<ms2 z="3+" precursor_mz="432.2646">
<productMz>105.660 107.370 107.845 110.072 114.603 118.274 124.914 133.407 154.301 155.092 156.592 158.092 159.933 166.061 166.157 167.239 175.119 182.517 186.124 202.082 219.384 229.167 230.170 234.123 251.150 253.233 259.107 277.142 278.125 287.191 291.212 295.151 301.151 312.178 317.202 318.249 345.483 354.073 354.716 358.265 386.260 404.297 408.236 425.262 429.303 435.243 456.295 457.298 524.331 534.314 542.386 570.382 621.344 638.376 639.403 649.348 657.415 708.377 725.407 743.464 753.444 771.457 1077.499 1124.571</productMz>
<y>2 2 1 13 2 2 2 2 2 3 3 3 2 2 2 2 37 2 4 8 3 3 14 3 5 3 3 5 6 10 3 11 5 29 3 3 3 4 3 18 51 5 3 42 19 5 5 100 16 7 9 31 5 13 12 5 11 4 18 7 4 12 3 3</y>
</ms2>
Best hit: (+229.16)-GVALSNVIHR, 99%
Modified residues: a TMT 6/10/11-plex tag on the N-terminus
Precursor mass error: -0.0 ppm
Intensity explained: 83%
Bonds covered: 9 of 9
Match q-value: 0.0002
Source protein: Serpin B5 (SERPINB5, A0A8C0PQP0)
Position in protein: 324-333
Species: Canis lupus
Neutral mass: 1293.772 Da
Order taken from the database: none
Fragment ions: 175.12 y1 +R, 312.18 y2 +H, 156.59 y2^2, 425.26 y3 +I, 524.33 y4 +V, 638.38 y5 +N, 725.41 y6 +S, 287.19 b1 +(+229.16)-G, 386.26 b2 +V, 457.30 b3 +A, 570.38 b4 +L, 657.42 b5 +S, 771.46 b6 +N, 158.09 y1-NH3, 295.15 y2-NH3, 408.24 y3-NH3, 621.34 y5-NH3, 708.38 y6-NH3, 639.40 b5-H2O, 753.44 b6-H2O, 358.27 a2, 429.30 a3, 542.39 a4, 743.46 a6, 202.08 SN internal, 251.15 IH internal, 301.15 SNV internal, 110.07 Imm-H, 230.17 tag ion

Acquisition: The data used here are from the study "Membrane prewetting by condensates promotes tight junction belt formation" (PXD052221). The sample is from Canis lupus familiaris. Conditions of this sample: strain: MDCK-II. Peptides were produced with trypsin as the protease. The instrument in this experiment was Orbitrap Fusion Lumos.